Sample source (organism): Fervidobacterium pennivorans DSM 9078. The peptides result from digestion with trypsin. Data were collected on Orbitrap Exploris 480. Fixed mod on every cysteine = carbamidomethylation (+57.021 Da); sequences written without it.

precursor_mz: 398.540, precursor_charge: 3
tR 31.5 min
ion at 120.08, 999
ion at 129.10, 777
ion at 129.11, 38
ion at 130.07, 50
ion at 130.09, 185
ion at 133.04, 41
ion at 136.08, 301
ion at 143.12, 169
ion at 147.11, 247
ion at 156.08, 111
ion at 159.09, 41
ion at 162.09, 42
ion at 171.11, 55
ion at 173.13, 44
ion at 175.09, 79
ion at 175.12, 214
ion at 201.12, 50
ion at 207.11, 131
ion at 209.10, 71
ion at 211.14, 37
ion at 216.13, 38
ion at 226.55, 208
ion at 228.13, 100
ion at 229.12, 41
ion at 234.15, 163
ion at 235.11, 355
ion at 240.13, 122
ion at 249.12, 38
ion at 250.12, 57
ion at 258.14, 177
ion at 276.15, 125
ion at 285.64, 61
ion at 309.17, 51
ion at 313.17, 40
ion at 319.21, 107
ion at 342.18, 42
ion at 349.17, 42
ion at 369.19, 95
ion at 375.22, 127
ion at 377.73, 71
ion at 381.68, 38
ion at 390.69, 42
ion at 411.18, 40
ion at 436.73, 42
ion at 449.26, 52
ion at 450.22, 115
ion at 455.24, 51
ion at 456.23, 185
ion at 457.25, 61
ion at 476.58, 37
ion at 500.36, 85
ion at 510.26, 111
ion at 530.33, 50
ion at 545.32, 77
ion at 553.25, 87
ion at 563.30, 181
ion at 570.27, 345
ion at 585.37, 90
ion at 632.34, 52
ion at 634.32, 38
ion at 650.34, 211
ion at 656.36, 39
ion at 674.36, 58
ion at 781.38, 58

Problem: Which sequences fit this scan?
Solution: DFEKEGLVEK
Match probability: 99%

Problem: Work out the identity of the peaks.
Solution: 120.08: F immonium, 129.10: y(1)-H2O, 130.07: y(2)-NH3++, 130.09: y(1)-NH3, 147.11: y(1), 235.11: a(2), 258.14: y(2)-H2O, 276.15: y(2), 375.22: y(3), 457.25: y(8)-H2O++, 545.32: y(5), 656.36: y(6)-H2O, 674.36: y(6)

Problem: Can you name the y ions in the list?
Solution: y1, y2, y3, y5 and y6.